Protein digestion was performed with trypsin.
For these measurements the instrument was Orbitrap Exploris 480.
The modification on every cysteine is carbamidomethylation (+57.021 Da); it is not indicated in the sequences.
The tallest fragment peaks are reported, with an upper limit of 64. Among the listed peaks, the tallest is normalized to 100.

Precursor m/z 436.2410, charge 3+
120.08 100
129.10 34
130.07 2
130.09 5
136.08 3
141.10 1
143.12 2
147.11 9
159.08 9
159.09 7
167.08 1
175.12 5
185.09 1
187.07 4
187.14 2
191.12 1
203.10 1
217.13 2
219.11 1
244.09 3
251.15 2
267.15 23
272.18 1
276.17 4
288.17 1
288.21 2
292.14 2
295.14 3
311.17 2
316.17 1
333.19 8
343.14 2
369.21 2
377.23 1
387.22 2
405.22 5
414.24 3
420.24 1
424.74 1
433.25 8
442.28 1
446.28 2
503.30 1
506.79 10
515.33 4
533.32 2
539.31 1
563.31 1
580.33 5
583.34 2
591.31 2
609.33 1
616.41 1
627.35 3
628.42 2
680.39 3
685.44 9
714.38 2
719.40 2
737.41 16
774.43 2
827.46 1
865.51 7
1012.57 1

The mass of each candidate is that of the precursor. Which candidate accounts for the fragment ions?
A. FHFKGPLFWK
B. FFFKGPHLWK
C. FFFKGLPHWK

Result: B, FFFKGPHLWK. b and y ions with a match: 6 for A, 13 for B and 11 for C.

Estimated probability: 0.99
Identified fragments:
Imm-F 120.08
y1-H2O 129.10
y1-NH3 130.09
y1 147.11
Imm-W 159.09
int(HL) 251.15
a2 267.15
int(FK) 276.17
int(GPH) 292.14
b2 295.14
y2-NH3 316.17
y2 333.19
y6^2 369.21
y9^3 387.22
int(GPHL) 405.22
int(KGPH) 420.24
y7-NH3^2 424.74
y7^2 433.25
y3 446.28
y8^2 506.79
y9^2 580.33
y4 583.34
y5 680.39
y6 737.41
y7 865.51
y8 1012.57